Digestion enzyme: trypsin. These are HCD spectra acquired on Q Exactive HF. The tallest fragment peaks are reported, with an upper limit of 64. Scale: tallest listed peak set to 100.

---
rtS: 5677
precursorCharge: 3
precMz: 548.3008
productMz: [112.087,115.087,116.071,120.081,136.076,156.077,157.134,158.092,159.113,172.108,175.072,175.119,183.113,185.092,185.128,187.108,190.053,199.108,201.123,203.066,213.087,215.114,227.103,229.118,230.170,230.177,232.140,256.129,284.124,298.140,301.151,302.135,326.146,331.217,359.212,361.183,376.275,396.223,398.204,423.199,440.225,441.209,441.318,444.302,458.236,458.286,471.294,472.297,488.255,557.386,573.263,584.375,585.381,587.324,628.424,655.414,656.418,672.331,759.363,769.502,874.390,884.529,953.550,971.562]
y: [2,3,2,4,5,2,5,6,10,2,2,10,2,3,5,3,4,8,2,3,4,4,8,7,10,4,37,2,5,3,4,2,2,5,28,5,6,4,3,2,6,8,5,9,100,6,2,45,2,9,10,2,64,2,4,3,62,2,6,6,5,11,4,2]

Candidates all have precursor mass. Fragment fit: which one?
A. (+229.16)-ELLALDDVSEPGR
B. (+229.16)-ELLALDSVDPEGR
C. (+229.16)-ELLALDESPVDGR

B
Matching the b and y ions to the spectrum gives 11 for A, 15 for B and 10 for C.

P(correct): 0.99
Interpreted peaks: 112.087 (R-NH3 immonium) | 157.134 (LA-CO internal) | 158.092 (y1-NH3) | 159.113 (SV-CO internal) | 175.072 (DS-CO internal) | 175.119 (y1) | 185.092 (DP-CO internal) | 185.128 (LA internal) | 187.108 (SV internal) | 199.108 (PE-CO internal) | 201.123 (LD-CO internal) | 203.066 (DS internal) | 213.087 (DP internal) | 215.114 (y2-NH3) | 227.103 (PE internal) | 229.118 (LD internal) | 230.170 (cleaved tag) | 232.140 (y2) | 284.124 (PEG internal) | 302.135 (DSV internal) | 331.217 (a1) | 359.212 (b1) | 361.183 (y3) | 440.225 (y4-H2O) | 441.209 (y4-NH3) | 444.302 (a2) | 458.236 (y4) | 472.297 (b2) | 557.386 (a3) | 573.263 (y5) | 585.381 (b3) | 628.424 (a4) | 656.418 (b4) | 672.331 (y6) | 759.363 (y7) | 769.502 (b5) | 874.390 (y8) | 884.529 (b6) | 953.550 (b7-H2O) | 971.562 (b7)